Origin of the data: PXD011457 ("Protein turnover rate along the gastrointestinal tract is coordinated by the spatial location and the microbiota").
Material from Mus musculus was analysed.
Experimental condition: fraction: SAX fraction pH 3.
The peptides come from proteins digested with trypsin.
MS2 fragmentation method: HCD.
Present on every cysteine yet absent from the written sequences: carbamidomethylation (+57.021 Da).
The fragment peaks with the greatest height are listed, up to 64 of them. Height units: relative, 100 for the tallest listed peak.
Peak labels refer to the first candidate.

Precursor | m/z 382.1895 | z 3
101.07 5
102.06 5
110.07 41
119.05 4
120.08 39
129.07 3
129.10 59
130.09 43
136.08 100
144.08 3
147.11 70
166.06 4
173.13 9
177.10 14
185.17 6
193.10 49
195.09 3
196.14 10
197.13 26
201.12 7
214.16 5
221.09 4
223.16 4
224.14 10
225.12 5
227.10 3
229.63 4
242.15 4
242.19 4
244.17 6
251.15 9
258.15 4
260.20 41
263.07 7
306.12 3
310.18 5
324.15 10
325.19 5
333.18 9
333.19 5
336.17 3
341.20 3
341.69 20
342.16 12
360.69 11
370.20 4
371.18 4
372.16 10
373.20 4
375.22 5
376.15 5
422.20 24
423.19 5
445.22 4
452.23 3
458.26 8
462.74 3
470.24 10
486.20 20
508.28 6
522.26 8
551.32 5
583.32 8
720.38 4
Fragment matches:
  147.11 y1
  333.18 y3
  470.24 y4
  583.32 y5
  720.38 y6
  360.69 y6++
  462.74 y8++
  221.09 b2
  129.10 y1-H2O
  130.09 y1-NH3
  258.15 y2-H2O
  452.23 y4-H2O
  193.10 a2
  195.09 internal HG
  223.16 internal HL-CO
  251.15 internal HL
  342.16 internal GFH
  102.06 imm. E
  110.07 imm. H
  120.08 imm. F
  136.08 imm. Y
What it could be: {"GYGFHLHGEK": 0.99}
Mods: none; Molecular formula: C53H73N15O14; Mass error: +0.5 ppm; Backbone bonds with an ion: 6 of 9; Observed mass: 1143.547 Da; Order taken from the database: G1-Y2, G3-F4, G8-E9